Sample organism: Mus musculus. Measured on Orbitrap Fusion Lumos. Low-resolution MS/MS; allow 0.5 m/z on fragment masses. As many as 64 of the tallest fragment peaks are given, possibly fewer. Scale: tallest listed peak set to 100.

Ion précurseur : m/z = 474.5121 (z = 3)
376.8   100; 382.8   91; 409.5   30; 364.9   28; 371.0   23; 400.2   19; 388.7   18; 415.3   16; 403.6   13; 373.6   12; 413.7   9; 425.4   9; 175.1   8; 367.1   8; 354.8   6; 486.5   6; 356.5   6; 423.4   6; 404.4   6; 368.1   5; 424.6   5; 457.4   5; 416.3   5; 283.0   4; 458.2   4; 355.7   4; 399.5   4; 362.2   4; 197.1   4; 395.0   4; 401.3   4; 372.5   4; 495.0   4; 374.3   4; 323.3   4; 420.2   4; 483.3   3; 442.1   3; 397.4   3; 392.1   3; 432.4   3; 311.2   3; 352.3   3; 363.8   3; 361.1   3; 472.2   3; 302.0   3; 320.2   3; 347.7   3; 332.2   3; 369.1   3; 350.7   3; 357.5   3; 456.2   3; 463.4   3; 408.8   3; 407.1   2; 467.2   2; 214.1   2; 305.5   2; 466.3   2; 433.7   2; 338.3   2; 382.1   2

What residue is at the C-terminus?
It is arginine (R).

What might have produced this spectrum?
GRS[Phospho]HS[Phospho]RT[Phospho]PQR
How sure: confident

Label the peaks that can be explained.
y1 +R at 175.1; y3 +PQ at 400.2; y4-H3PO4 at 483.3; y8+++ or y6-H3PO4++ at 403.6; y3 isotope at 401.3

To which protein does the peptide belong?
Serine/arginine repetitive matrix protein 2 (Srrm2, Q8BTI8), residues 709 to 718.